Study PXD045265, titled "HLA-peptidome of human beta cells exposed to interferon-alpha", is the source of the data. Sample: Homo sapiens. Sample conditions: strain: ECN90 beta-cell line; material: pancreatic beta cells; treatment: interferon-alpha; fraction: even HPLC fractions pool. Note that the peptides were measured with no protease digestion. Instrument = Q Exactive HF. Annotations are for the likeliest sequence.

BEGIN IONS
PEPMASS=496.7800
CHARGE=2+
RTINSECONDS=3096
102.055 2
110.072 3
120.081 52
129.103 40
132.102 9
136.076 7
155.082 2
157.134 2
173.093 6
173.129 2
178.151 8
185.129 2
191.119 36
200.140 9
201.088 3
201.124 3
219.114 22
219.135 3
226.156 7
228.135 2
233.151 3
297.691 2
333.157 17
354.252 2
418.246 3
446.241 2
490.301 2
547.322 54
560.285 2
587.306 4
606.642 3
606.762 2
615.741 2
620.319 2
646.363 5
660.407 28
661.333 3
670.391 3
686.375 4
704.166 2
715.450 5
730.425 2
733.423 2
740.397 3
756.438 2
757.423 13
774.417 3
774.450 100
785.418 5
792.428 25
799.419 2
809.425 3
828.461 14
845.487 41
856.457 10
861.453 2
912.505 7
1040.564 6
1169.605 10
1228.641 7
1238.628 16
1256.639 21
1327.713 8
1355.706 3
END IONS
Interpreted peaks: 132.102 y1 +L, 233.151 y2 +T, 490.301 y4 +RT, 547.322 y5 +G, 660.407 y6 +L, 774.450 y7 +N, 845.487 y8 +A, 219.114 b2 +FA, 333.157 b3 +N, 446.241 b4 +L, 861.453 b8, 756.438 y7-H2O, 757.423 y7-NH3, 828.461 y8-NH3, 191.119 a2, 418.246 a4, 200.140 internal NL-CO, 228.135 internal NL, 120.081 imm F
Peptide candidates:
1. FANLGRTTL: 99%
Modifications: none | Elemental formula: C44H73N13O13 | Calculated mass: 991.5451 Da | Share of listed intensity explained: 61% | Cleavages seen: 7 of 8 | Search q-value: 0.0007 | Taxon: Homo sapiens | Observed mass: 991.545 Da | Order taken from the database: R6-T7